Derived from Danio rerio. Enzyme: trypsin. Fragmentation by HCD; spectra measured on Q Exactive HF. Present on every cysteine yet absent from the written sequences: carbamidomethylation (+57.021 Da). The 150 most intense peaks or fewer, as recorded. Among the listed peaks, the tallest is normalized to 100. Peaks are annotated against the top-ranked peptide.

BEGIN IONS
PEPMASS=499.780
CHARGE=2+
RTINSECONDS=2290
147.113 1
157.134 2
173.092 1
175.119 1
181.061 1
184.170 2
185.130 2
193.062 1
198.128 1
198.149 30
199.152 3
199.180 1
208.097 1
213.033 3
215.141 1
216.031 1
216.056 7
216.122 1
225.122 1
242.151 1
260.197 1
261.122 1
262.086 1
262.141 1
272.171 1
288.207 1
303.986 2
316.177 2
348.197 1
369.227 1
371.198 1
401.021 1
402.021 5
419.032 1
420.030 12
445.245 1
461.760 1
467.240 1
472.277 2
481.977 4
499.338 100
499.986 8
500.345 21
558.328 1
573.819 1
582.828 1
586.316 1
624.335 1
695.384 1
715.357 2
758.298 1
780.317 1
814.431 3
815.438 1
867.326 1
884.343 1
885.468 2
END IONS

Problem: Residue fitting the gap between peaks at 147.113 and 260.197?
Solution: gap=113.084; residue=leucine or isoleucine (L/I); residue mass=113.084

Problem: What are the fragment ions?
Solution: [(814.43, "y7+"), (185.13, "b2+"), (715.36, "y6+"), (157.13, "a2+"), (885.47, "y8+"), (472.28, "y4+"), (815.44, "y7+ iso1"), (147.11, "y1+"), (586.32, "y5+"), (260.20, "y2+"), (624.34, "b6+")]

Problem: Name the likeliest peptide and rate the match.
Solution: LAVENPDLK (99%)

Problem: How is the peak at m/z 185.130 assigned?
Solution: The ion b2+ accounts for m/z 185.130: the first 2 residues (LA), charge 1+.

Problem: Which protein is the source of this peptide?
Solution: Ganglioside-induced differentiation-associated protein 1 (gdap1, Q78AN2), residues 188 to 196.